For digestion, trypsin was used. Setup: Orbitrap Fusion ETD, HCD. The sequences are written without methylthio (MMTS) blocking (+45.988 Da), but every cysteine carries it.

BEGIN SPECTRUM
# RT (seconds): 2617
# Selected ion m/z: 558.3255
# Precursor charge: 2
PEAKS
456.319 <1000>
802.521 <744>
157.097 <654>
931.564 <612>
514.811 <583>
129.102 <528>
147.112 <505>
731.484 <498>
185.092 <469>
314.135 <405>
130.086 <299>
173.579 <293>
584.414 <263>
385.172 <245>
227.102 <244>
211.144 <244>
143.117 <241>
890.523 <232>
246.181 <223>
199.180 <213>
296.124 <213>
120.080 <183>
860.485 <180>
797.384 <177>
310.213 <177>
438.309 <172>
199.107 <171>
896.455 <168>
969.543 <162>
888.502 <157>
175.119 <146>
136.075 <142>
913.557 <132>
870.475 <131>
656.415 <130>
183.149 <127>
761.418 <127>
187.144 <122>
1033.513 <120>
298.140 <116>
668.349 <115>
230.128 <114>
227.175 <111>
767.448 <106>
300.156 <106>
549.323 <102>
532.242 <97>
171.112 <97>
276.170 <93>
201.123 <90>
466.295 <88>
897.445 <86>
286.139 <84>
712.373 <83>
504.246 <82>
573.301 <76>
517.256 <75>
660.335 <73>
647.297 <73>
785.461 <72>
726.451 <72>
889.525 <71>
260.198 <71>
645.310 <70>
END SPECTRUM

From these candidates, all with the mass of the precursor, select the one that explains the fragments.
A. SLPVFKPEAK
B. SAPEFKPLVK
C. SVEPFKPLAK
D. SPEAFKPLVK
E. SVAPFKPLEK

D
Compare the matched b and y ions: 4 for A, 11 for B, 3 for C, 15 for D and 3 for E.

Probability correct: 0.99
Fragment assignments: y4 456.319, y7 802.521, a2 157.097, y8 931.564, y9^2+ 514.811, y1-H2O 129.102, y1 147.112, y6 731.484, b2 185.092, b3 314.135, y1-NH3 130.086, y5 584.414, b4 385.172, int(PE) 227.102, int(PL) 211.144, y2 246.181, b3-H2O 296.124, imm. F 120.080, int(PLV) 310.213, y4-H2O 438.309, int(PE-CO) 199.107, b9 969.543, y8-H2O 913.557, b8 870.475, int(PL-CO) 183.149, int(PEA) 298.140, parent-H2O^2+ 549.323, b5 532.242, int(FK) 276.170, a3 286.139, a5 504.246, int(PEAFK) 573.301, b6 660.335